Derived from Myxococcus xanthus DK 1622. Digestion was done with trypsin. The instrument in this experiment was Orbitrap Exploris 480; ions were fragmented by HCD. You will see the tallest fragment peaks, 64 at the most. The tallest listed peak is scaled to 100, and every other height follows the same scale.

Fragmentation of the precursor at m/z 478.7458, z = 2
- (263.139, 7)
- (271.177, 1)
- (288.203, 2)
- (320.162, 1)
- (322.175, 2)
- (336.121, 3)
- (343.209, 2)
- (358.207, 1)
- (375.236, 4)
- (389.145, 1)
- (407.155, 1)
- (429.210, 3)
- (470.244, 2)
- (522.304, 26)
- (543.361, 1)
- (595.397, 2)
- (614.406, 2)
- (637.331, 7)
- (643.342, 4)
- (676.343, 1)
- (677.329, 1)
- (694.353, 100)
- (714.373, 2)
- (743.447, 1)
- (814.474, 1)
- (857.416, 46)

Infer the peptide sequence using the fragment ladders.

The precursor has m/z 478.7458 and charge 2+, which gives a neutral mass of 955.477 Da.

y series from the C-terminal end, starting value H2O + H+ (19.018):
y2 288.203: +269.185 = possibly L/I + R (order not shown)
y3 375.236: +87.033 = S
y4 522.304: +147.068 = F
y5 637.331: +115.027 = D
y6 694.353: +57.022 = G
y7 857.416: +163.063 = Y
From the final y ion to the full peptide (MH+): 99.07 = V

b ions, from the N-terminus, starting at a proton (1.007):
b2 263.139: +262.132 = possibly V + Y (order not shown)
b3 320.162: +57.023 = G

Putting the steps together: VYGDFS[gap 269.185]. This is not a full sequence.

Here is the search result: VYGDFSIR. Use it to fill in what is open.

- IR: calculated 269.185, observed 269.185
Its calculated mass is 955.476 Da, and the precursor gives 955.477.

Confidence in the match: 0.99
Annotation: 694.353 -> y6, 857.416 -> y7, 522.304 -> y4, 637.331 -> y5, 263.139 -> b2, 375.236 -> y3, 429.210 -> y7++, 336.121 -> int YGD, 288.203 -> y2, 677.329 -> y6-NH3, 271.177 -> y2-NH3, 407.155 -> int GDFS, 358.207 -> y3-NH3, 676.343 -> y6-H2O, 320.162 -> b3